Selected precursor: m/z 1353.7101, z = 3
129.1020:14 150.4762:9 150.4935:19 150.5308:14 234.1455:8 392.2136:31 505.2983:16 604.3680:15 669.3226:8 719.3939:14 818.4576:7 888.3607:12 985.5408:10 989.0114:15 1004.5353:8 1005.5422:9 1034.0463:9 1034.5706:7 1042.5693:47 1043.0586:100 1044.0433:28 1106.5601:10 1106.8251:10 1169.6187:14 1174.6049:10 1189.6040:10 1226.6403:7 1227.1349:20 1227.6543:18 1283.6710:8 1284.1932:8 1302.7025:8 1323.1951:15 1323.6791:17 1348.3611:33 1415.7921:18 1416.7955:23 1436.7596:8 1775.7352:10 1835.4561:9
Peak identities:
234.1455,y(2) +SK
392.2136,y(4) +GT
505.2983,y(5) +I
604.3680,y(6) +V
719.3939,y(7) +D
818.4576,y(8) +V
1004.5353,y(9) +W
1302.7025,b(11)
1415.7921,b(12) +L
1042.5693,b(19)++
1226.6403,b(23)++
129.1020,y(1)-H2O
1034.0463,b(19)-NH3++
1005.5422,y(9) M+1
1227.1349,b(23)++ M+1
1416.7955,b(12) M+1
Candidate sequences: {"LLKEFRVEASELPAEGAKDPGVDLFSAGQWVDVIGTSK": "90%"}
Elemental formula: C183H288N46O58; Monoisotopic mass: 4058.1001 Da; Precursor error: +2.1 ppm; Cleavages seen: 11 of 37; Species: Akkermansia muciniphila; Observed mass: 4058.108 Da; Order not fixed by the main ion series: L1-E11, P13-D19, P20-D23, L24-Q29, G35-T36, S37-K38

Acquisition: Sample species: Akkermansia muciniphila ATCC BAA-835. Sample details: strain: MucT (ATCC BAA-835); material: cells; medium: basal medium; treatment: vehicle control; time: 21 h. Proteins were cut into peptides with trypsin. These are HCD spectra acquired on Orbitrap Exploris 480.